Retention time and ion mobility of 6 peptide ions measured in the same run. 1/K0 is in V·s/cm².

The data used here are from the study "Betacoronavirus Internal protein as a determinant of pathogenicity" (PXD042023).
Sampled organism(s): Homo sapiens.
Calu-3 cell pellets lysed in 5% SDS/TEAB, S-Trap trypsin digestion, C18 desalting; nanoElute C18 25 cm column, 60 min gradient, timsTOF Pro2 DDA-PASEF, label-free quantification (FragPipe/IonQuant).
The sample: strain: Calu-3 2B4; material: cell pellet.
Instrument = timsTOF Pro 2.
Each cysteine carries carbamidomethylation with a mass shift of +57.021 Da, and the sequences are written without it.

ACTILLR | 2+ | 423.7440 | 25.0 min | 0.784
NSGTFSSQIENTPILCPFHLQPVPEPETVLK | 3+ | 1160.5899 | 50.6 min | 1.109
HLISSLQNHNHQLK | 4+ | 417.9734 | 14.4 min | 0.723
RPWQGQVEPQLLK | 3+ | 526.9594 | 30.7 min | 0.812
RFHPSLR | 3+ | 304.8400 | 10.1 min | 0.684
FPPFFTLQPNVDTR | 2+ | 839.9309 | 49.3 min | 1.058